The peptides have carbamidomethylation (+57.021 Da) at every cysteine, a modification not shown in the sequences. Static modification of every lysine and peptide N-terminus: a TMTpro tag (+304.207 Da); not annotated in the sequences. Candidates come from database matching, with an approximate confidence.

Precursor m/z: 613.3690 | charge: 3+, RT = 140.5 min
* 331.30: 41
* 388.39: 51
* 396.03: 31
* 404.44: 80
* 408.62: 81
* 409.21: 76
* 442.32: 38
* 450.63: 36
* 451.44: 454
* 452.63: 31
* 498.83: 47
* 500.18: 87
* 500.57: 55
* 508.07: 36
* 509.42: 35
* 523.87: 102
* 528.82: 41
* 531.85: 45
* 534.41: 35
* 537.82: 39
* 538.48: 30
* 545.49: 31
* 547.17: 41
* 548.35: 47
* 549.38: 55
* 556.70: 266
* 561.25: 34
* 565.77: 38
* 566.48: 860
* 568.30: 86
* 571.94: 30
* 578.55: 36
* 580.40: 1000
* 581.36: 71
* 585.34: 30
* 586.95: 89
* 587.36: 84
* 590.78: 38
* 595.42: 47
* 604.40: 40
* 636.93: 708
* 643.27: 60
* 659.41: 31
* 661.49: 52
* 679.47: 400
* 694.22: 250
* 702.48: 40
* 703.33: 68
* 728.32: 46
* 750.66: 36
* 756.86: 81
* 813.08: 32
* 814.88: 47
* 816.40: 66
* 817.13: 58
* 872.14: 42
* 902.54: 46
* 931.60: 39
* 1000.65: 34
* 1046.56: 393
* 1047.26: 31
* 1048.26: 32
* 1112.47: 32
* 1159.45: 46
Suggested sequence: VWLIDDILDK, probability 99%
Molecular formula: C74[13C]14H142N14[15N]4O23
Theoretical neutral mass: 1837.0846 Da
Precursor mass error: +0.3 ppm
Share of listed intensity explained: 64%
Cleavages seen: 7 of 9
From protein: Pseudouridylate synthase 1 homolog (Pus1, Q9WU56)
Protein positions: 156-165
Stretches of unproven order: W2-L3, I4-D5
Fragment matches:
m/z 580.40: b7(2+)
m/z 566.48: y2
m/z 636.93: b8(2+)
m/z 451.44: y1
m/z 679.47: y3
m/z 1046.56: b6
m/z 694.22: b9(2+)
m/z 523.87: b6(2+)
m/z 568.30: y7(2+)
m/z 404.44: b1
m/z 661.49: y3-H2O
m/z 548.35: y2-H2O
m/z 931.60: b5
m/z 452.63: y1+i

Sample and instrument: Taxon: Mus musculus. The sample: material: retina; mixed conditions: nine mouse strains at 4, 12 and 18 months, both sexes, plus pooled carrier channel. The peptides come from proteins digested with trypsin. For these measurements the instrument was Orbitrap Eclipse and fragmentation was done by CID. Fragment masses are of low resolution, good to about 0.5 m/z.